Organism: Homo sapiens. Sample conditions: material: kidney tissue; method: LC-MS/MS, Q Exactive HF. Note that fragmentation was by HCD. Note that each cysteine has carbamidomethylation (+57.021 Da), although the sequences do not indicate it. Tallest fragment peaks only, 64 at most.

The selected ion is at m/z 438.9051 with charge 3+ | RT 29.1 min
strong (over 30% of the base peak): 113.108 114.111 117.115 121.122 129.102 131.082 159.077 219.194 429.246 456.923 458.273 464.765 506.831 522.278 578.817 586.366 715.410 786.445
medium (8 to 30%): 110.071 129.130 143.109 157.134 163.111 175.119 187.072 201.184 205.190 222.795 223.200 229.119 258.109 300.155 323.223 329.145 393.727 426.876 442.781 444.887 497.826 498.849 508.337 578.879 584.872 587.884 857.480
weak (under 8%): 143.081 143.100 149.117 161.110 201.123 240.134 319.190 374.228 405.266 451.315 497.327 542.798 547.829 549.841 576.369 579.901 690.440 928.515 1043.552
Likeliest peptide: SAIDAAAEKPSVR, 99%
Theoretical neutral mass: 1313.6939 Da | Precursor error: -0.3 ppm | Backbone bonds with an ion: 9 of 12 | Source protein: Branched-chain alpha-ketoacid dehydrogenase kinase (BCKDK, O14874) | Protein's organism: Homo sapiens | Stretches of unproven order: S1-A2, P10-V12
Assigned peaks: 131.082 -> a2, 159.077 -> b2, 175.119 -> y1, 258.109 -> int(DAA), 300.155 -> int(AID), 329.145 -> int(DAAA), 393.727 -> y7^2+, 429.246 -> y8^2+, 458.273 -> y4, 464.765 -> y9^2+, 522.278 -> y10^2+, 578.817 -> y11^2+, 586.366 -> y5, 715.410 -> y6, 786.445 -> y7, 857.480 -> y8, 928.515 -> y9, 1043.552 -> y10